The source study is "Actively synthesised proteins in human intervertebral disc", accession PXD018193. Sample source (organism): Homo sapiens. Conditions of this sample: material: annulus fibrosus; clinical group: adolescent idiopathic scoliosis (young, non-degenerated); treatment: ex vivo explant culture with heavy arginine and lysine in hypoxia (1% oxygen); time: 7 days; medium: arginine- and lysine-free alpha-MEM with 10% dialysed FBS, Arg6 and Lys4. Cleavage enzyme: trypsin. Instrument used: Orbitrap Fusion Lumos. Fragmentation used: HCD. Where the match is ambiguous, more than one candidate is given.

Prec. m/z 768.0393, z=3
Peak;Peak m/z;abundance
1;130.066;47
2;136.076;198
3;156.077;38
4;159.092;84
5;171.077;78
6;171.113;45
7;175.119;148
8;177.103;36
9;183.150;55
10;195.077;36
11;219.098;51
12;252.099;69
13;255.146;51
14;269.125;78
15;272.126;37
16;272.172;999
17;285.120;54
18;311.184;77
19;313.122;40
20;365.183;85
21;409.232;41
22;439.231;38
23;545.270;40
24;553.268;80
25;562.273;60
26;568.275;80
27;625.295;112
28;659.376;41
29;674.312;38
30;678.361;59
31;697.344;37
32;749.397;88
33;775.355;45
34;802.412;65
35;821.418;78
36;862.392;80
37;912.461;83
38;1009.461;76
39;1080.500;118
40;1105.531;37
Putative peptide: (+57.02)-NPLGEGPVSNTVAFSTESADPR (60%); or something else (40%)
Ions assigned:
171.113,LG internal
175.119,y1
252.099,b2-NH3
255.146,y2-NH3
269.125,b2
272.172,y2
365.183,b3-NH3
439.231,b4
545.270,y5
568.275,b5
625.295,b6
674.312,y6
775.355,y7
821.418,b8
862.392,y8
1009.461,y9
1080.500,y10
1105.531,b11-H2O